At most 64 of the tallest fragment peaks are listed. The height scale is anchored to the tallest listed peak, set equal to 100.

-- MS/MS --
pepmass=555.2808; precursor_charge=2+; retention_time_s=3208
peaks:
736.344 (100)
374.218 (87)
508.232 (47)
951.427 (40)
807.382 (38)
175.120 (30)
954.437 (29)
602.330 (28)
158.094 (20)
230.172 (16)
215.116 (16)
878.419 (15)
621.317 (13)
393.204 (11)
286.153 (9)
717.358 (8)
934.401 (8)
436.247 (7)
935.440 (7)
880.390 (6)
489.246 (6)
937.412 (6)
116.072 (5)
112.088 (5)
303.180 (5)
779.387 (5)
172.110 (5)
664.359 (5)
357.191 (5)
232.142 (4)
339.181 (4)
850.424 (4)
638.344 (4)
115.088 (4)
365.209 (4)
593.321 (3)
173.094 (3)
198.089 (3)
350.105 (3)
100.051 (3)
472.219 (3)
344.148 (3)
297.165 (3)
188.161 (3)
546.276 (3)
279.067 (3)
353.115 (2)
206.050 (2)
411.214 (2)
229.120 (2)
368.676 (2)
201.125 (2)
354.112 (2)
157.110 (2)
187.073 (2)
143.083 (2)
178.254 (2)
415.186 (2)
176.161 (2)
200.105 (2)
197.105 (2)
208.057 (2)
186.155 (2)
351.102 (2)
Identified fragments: 736.344 (b4), 374.218 (y4), 508.232 (b2), 807.382 (b5), 175.120 (y1), 602.330 (y6), 158.094 (y1-17), 230.172 (tag ion), 215.116 (y2-17), 878.419 (b6), 621.317 (b3), 393.204 (b1), 286.153 (y3-17), 717.358 (y7), 935.440 (b7), 489.246 (y5), 112.088 (R-17 immonium), 303.180 (y3), 779.387 (a5), 357.191 (y4-17), 232.142 (y2), 850.424 (a6), 115.088 (internal-AA-28), 365.209 (a1), 593.321 (a3), 472.219 (y5-17), 344.148 (internal-DID), 546.276 (p-18^2), 229.120 (internal-DI), 201.125 (internal-DI-28), 157.110 (y1-18), 187.073 (internal-DA), 143.083 (internal-AA), 415.186 (internal-DIDA), 200.105 (internal-AAG)
Rank 1: (tmt)-M(diox)DIDAAGR (strong, 90%)
Theoretical neutral mass: 1108.5386 Da
Precursor mass error: +7.6 ppm
Matched intensity: 76%
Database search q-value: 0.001
Protein match: Formate--tetrahydrofolate ligase 1 (fhs1, Q251P8)
Protein's organism: Desulfitobacterium hafniense
Neutral mass: 1108.547 Da

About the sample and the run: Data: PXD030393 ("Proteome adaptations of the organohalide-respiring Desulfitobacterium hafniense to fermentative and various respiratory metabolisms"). The specimen is from Desulfitobacterium hafniense DCB-2. The sample: strain: DCB-2; material: cells; extract: OFF-Gel peptide fraction; fraction: 01. Peptides were generated by digestion with trypsin. MS/MS on Orbitrap Fusion Lumos, fragmentation by HCD.